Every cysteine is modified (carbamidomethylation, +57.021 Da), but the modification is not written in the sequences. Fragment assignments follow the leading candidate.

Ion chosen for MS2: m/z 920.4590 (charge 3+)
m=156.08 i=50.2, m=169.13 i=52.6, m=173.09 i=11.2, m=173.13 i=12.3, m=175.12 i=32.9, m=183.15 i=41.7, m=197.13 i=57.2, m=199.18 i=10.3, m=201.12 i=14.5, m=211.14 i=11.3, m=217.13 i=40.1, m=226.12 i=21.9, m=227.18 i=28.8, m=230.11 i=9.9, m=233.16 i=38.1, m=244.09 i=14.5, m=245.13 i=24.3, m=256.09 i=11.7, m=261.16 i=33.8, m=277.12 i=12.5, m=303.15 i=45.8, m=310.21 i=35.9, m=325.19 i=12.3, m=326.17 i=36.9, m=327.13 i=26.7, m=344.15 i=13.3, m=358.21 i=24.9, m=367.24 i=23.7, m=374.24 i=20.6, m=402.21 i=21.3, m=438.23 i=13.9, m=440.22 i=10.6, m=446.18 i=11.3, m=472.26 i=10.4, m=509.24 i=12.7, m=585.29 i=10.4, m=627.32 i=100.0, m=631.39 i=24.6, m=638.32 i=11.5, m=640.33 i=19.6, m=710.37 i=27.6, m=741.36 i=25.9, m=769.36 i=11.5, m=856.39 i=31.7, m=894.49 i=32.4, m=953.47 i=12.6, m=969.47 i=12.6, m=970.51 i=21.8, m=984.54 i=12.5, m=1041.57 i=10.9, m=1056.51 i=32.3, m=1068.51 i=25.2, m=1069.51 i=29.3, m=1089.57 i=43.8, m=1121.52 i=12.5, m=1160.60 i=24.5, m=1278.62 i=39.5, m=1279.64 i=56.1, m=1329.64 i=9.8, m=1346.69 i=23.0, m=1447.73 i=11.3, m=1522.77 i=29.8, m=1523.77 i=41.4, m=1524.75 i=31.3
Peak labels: y1 +H = 156.08, y2 +F = 303.15, y3 +V = 402.21, y6 +PGA = 627.32, y7 +N = 741.36, y8 +D = 856.39, y9 +L = 969.47, y10 +S = 1056.51, b2 +LF = 261.16, b3 +P = 358.21, b9 = 970.51, a2 = 233.16, int. PGA = 226.12, int. PVL = 310.21, int. PGAV = 325.19, int. DNP = 327.13, int. PVLG = 367.24, int. LDNP = 440.22, int. PGAVF = 472.26
Interpretation: LFPVLGLDDIAFEGSESLDNPGAVFH
ID confidence: 0.90
Other candidates: nothing close
Modifications: none; Molecular formula: C127H187N29O40; Calculated monoisotopic mass: 2758.3490 Da; Precursor mass error: +2.2 ppm; Intensity explained: 36%; Species: Ruegeria pomeroyi; Order not fixed by the main ion series: L1-F2, V4-D9, I10-E16, P21-A23
Another precursor seems to contribute: QSQISMTTQDLPFPIDLAMAESGFK (3+), giving b3 = 344.15, y4 = 438.23, y6 = 638.32, y9 = 953.47, y10 = 1068.51, y14 = 1522.77

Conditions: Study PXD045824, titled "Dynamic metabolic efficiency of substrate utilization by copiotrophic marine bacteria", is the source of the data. The study's record names Alteromonas macleodii and Ruegeria pomeroyi DSS-3. Experimental condition: strain: DSS-3; material: cells; medium: acetate. Digested with trypsin. The spectra were recorded on Orbitrap Fusion.